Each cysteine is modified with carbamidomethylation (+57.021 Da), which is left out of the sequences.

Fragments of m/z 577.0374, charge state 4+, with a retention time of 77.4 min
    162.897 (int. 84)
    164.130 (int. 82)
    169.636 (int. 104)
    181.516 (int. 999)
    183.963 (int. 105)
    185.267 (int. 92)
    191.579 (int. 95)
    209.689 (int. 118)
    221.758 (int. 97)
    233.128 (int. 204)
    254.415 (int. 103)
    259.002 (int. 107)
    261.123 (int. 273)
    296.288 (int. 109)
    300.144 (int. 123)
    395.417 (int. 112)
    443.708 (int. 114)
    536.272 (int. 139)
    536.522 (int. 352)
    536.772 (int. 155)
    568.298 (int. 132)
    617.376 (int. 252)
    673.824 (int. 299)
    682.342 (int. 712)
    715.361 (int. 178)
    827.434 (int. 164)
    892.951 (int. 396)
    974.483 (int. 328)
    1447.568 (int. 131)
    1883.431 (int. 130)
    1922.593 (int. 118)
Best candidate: YPPYMSDEARDLISHLLER
Confidence: 0.60
Neutral mass: 2304.120 Da
Fragment ions: 682.342 [y17+++]; 892.951 [y15++]; 974.483 [y16++]; 261.123 [b2]; 233.128 [a2]; 827.434 [y14++]; 536.272 [y18++++]

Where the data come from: Sampled organism(s): Chlamydomonas reinhardtii. Recorded for this sample: strain: CC-4422 (dhc1b-3, mt+); genotype: dhc1b-3 temperature-sensitive dynein-2 heavy chain mutant; material: cilia; treatment: 34 °C for 10 hours, in situ DSSO cross-linking; medium: Tris-acetate-phosphate (TAP); extract: DSSO cross-linked peptides, size exclusion chromatography fraction; fraction: SEC C4. Digest: trypsin. The experiment used Orbitrap Eclipse as its mass spectrometer.